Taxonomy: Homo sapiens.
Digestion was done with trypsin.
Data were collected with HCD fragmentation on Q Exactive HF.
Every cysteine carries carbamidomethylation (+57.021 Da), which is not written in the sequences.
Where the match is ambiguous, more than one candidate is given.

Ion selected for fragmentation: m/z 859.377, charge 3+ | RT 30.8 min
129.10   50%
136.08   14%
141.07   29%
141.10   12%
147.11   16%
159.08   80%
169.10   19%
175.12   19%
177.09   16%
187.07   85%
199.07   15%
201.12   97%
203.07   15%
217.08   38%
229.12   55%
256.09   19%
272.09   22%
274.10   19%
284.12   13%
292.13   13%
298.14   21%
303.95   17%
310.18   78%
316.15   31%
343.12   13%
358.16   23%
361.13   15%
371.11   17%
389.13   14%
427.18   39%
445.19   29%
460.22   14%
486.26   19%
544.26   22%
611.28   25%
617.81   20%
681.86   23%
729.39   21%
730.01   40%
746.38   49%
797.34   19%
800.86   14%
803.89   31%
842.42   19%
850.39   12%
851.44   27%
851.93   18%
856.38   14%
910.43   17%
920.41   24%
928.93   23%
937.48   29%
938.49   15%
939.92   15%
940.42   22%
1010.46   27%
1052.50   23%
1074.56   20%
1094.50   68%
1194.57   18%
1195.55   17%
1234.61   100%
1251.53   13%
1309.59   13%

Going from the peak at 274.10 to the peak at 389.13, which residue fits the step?
Difference 115.03, in line with aspartate (D) (residue mass 115.03).

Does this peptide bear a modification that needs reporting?
The answer is yes: deamidation on N15.

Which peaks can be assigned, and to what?
129.10: y1-H2O
136.08: Y immonium
147.11: y1
159.08: a2
187.07: b2
256.09: b3-H2O
274.10: b3
284.12: internal DPA
310.18: y2
361.13: a4
371.11: b4-H2O
389.13: b4
460.22: internal PAYQ
800.86: y13^2
856.38: y14-NH3^2
920.41: y15-NH3^2
928.93: y15^2
937.48: y7
1010.46: y16^2
1052.50: y8
1094.50: y18^2
1194.57: y10
1195.55: y20^2
1251.53: y21-NH3^2
1309.59: y11

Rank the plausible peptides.
#1 GESDPAYQQYQDAAN(+0.98)NLREDYK: 95%

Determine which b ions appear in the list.
b2, b3 and b4.

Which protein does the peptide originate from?
Protein disulfide-isomerase A4 (PDIA4, P13667), residues 314 to 335.

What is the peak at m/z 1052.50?
m/z 1052.50, ion y8, the last 8 residues (NNLREDYK), charge 1+.

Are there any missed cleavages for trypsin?
1, on the C-terminal side of R18.